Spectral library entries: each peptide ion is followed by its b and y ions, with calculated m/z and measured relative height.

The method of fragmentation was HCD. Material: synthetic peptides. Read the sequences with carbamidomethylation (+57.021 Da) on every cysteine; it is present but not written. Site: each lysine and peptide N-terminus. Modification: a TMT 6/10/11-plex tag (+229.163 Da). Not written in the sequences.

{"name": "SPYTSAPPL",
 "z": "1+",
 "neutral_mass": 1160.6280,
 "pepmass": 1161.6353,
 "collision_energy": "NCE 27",
 "peaks": [[229.155, 200, "y2"], [317.202, 600, "b1"], [326.207, 1899, "y3"], [577.318, 400, "b3"], [678.366, 800, "b4"], [765.398, 1999, "b5"], [836.435, 9999, "b6"], [845.440, 500, "y8"], [933.488, 600, "b7"]]}

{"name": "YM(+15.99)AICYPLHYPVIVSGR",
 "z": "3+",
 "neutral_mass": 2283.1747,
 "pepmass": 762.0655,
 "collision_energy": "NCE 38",
 "peaks": [[175.119, 1000, "y1"], [232.140, 200, "y2"], [319.172, 400, "y3"], [364.227, 300, "y7²⁺"], [393.234, 700, "b1"], [418.241, 600, "y4"], [514.288, 500, "y9²⁺"], [531.325, 700, "y5"], [540.269, 600, "b2"], [611.306, 1600, "b3"], [619.356, 300, "y11²⁺"], [630.393, 500, "y6"], [697.844, 400, "b9²⁺"], [700.888, 100, "y12²⁺"], [724.390, 1899, "b4"], [727.446, 9999, "y7"], [779.375, 200, "b10²⁺"], [884.421, 1800, "b5"], [890.509, 3300, "y8"], [1027.568, 1400, "y9"], [1047.484, 1700, "b6"], [1140.652, 400, "y10"], [1144.537, 100, "b7"], [1237.705, 900, "y11"], [1257.621, 800, "b8"], [1400.769, 100, "y12"]]}

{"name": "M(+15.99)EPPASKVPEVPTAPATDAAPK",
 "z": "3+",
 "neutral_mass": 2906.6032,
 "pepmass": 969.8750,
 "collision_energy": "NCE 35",
 "peaks": [[376.276, 900, "y1"], [377.206, 600, "b1"], [473.328, 9999, "y2"], [500.287, 400, "y8²⁺"], [506.248, 1600, "b2"], [535.806, 200, "y9²⁺"], [544.366, 1500, "y3"], [603.301, 200, "b3"], [608.344, 1200, "b7²⁺"], [615.403, 3200, "y4"], [634.856, 400, "y11²⁺"], [657.878, 2099, "b8²⁺"], [684.390, 100, "y12²⁺"], [730.430, 800, "y5"], [770.926, 2300, "b10²⁺"], [820.460, 1700, "b11²⁺"], [831.477, 700, "y6"], [858.423, 100, "b6"], [868.987, 100, "b12²⁺"], [902.514, 300, "y7"], [919.510, 300, "b13²⁺"], [955.029, 600, "b14²⁺"], [999.567, 3798, "y8"], [1025.601, 100, "y16²⁺"], [1069.117, 100, "y17²⁺"], [1070.604, 700, "y9"], [1147.111, 100, "b18²⁺"], [1153.162, 200, "y19²⁺"], [1171.652, 400, "y10"], [1201.688, 900, "y20²⁺"], [1215.681, 400, "b7"], [1266.210, 100, "y21²⁺"], [1268.705, 3501, "y11"], [1314.749, 500, "b8"], [1367.773, 500, "y12"], [1496.816, 100, "y13"], [1540.844, 200, "b10"], [1593.869, 1400, "y14"], [1639.913, 200, "b11"]]}

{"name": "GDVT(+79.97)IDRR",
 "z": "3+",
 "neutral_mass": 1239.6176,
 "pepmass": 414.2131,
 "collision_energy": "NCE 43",
 "peaks": [[166.114, 4199, "y2²⁺"], [175.119, 5097, "y1"], [223.627, 300, "y3²⁺"], [280.169, 400, "y4²⁺"], [287.192, 1200, "b1"], [331.220, 900, "y2"], [402.219, 9999, "b2"], [446.247, 300, "y3"], [501.287, 1100, "b3"]]}

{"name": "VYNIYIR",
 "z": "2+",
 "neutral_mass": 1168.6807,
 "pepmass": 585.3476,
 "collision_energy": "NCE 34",
 "peaks": [[175.119, 9999, "y1"], [288.203, 700, "y2"], [329.239, 3999, "b1"], [451.266, 700, "y3"], [492.302, 1000, "b2"], [564.350, 1300, "y4"], [606.345, 5400, "b3"], [678.393, 800, "y5"], [719.429, 6801, "b4"], [841.457, 3899, "y6"], [882.492, 5600, "b5"], [995.576, 1800, "b6"]]}

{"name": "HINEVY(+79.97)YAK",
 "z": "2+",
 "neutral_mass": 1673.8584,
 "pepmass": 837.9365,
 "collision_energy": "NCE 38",
 "peaks": [[367.229, 9999, "b1"], [376.276, 6801, "y1"], [447.313, 2500, "y2"], [480.313, 4799, "b2"], [594.356, 3100, "b3"], [610.376, 1999, "y3"], [723.399, 2900, "b4"], [822.467, 2199, "b5"], [853.406, 2400, "y4"], [952.474, 1600, "y5"], [1065.497, 1600, "b6"], [1195.560, 1899, "y7"], [1308.644, 1999, "y8"]]}

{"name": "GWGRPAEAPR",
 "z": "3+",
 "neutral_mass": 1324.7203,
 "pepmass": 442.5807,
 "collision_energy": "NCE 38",
 "peaks": [[172.108, 400, "y3²⁺"], [175.119, 3200, "y1"], [272.172, 1400, "y2"], [287.192, 1500, "b1"], [320.674, 1999, "y6²⁺"], [343.209, 4899, "y3"], [343.700, 5297, "b4²⁺"], [392.227, 200, "b5²⁺"], [398.725, 200, "y7²⁺"], [427.236, 800, "y8²⁺"], [427.745, 1100, "b6²⁺"], [472.251, 2400, "y4"], [473.271, 2700, "b2"], [492.267, 7001, "b7²⁺"], [520.275, 500, "y9²⁺"], [527.785, 3601, "b8²⁺"], [530.292, 3000, "b3"], [543.289, 3100, "y5"], [640.341, 9999, "y6"], [983.526, 100, "b7"]]}

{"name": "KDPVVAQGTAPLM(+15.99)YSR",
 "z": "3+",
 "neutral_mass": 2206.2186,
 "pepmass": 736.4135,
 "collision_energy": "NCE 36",
 "peaks": [[175.119, 300, "y1"], [262.151, 100, "y2"], [294.218, 300, "b1²⁺"], [351.731, 9999, "b2²⁺"], [391.697, 200, "y6²⁺"], [400.258, 800, "b3²⁺"], [425.214, 300, "y3"], [449.792, 3601, "b4²⁺"], [499.326, 2900, "b5²⁺"], [534.845, 1800, "b6²⁺"], [572.250, 200, "y4"], [587.428, 300, "b1"], [598.874, 1300, "b7²⁺"], [627.385, 800, "b8²⁺"], [677.908, 1100, "b9²⁺"], [702.455, 1100, "b2"], [713.427, 1100, "b10²⁺"], [761.953, 100, "b11²⁺"], [782.387, 700, "y6"], [799.508, 100, "b3"], [818.495, 100, "b12²⁺"], [853.424, 300, "y7"], [898.576, 600, "b4"], [954.471, 200, "y8"], [997.645, 600, "b5"], [1011.493, 600, "y9"], [1068.682, 500, "b6"], [1139.551, 300, "y10"], [1210.589, 500, "y11"], [1309.657, 300, "y12"], [1354.809, 100, "b9"], [1425.847, 200, "b10"], [1505.778, 400, "y14"]]}